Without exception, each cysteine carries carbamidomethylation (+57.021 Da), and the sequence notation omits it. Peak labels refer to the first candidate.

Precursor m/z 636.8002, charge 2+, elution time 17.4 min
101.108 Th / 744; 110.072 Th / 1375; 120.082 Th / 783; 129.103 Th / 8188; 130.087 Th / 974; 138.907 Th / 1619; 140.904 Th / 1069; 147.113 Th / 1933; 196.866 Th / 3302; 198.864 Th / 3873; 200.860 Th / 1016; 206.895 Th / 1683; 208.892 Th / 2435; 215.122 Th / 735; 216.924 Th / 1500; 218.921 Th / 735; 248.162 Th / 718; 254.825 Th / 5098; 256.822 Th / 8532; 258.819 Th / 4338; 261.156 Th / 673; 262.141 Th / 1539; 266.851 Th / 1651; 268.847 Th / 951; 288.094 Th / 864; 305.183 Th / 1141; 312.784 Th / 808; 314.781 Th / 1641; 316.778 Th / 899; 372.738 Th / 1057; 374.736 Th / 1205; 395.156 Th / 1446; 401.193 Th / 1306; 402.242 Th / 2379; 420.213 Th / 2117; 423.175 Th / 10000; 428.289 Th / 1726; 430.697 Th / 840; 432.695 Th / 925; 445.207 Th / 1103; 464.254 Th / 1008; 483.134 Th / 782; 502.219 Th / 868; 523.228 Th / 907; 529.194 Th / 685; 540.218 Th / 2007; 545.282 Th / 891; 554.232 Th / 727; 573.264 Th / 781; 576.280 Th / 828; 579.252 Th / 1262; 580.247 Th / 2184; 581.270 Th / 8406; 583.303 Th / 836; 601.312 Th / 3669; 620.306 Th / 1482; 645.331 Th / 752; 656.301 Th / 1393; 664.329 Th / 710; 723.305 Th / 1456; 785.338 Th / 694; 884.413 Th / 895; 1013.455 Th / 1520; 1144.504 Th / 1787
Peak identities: 129.103 y1-H2O, 147.113 y1, 1144.504 y9, 262.141 y2, 1013.455 y8, 656.301 y5, 110.072 H immonium, 130.087 y1-NH3, 884.413 y7, 502.219 y4-NH3, 101.108 a1, 785.338 y6
Match: KMEVEHQEDK
Certainty: strong
PTMs: none
Molecular formula: C52H85N15O20S
Explained intensity: 18%
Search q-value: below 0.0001
Residues the ladder does not order: H6-E8

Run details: The sample was taken from Candida albicans. Sample conditions: material: isolated mitochondria; extract: FASP trypsin digest. The proteins were cleaved with trypsin. Fragmentation by HCD; spectra measured on LTQ Orbitrap Elite.